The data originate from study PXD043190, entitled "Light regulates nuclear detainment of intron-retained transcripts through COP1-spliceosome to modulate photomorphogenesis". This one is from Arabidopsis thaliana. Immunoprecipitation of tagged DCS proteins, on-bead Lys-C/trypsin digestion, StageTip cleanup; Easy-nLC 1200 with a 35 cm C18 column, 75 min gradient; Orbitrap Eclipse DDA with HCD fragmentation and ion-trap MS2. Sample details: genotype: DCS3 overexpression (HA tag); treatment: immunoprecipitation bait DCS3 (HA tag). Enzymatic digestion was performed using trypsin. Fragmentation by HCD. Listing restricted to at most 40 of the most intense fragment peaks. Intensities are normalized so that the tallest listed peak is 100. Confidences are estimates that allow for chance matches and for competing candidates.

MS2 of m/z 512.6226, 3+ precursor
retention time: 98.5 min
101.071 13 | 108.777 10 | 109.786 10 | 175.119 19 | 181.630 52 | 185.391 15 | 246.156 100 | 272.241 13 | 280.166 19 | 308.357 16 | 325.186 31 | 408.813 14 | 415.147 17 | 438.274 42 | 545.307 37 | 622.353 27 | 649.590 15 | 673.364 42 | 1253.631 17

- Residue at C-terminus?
  Arginine (R)

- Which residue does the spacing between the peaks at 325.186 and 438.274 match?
  The interval measures 113.088 and matches leucine or isoleucine (L/I), residue mass 113.084.

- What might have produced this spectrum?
  NPLLPSIQQLADAR (very high)

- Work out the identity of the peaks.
  - 175.119: y_1
- 246.156: y_2
- 545.307: y_5
- 673.364: y_6
- 325.186: b_3
- 438.274: b_4
- 622.353: b_6
- 101.071: immonium Q

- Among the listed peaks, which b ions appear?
  b3, b4 and b6.